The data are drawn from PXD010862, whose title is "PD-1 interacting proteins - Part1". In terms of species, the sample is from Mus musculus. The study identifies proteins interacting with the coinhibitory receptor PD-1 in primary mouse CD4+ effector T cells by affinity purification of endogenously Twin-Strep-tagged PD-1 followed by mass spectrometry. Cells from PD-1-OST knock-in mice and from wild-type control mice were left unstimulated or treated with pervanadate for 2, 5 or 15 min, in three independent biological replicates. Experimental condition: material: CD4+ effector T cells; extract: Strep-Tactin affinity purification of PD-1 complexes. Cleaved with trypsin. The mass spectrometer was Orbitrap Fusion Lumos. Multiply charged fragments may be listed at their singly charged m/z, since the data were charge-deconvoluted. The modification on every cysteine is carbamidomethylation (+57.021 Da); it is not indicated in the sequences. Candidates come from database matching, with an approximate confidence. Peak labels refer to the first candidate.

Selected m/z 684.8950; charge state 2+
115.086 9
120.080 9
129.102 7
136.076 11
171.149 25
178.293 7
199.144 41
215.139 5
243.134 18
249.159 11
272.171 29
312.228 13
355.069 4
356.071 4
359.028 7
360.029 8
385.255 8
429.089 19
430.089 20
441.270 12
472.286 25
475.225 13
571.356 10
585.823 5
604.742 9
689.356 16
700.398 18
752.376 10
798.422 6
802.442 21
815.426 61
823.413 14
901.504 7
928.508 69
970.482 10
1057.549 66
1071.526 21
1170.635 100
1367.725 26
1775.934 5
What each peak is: y2 +PR (272.17); y3 +I (385.26); y4 +S (472.29); y5 +V (571.36); y6 +E (700.40); y7 +D (815.43); y8 +L (928.51); y9 +E (1057.55); y10 +L (1170.64); y10²⁺ (585.82); b2 +VV (199.14); b3 +L (312.23); b4 +E (441.27); b7 +LDE (798.42); a2 (171.15); int. LE-CO (215.14); int. LE (243.13)
Sequence: VVLELDEVSIPR
Est. probability: 90%
Theoretical neutral mass: 1367.7660 Da; Error: +6.9 ppm; Intensity explained: 66%; Backbone bonds with an ion: 9 of 11; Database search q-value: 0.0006; Protein: RAS protein activator like-3 (Rasal3, Q8C2K5); Location: 409-420; Observed mass: 1367.775 Da; Order not shown by the fragments: P11-R12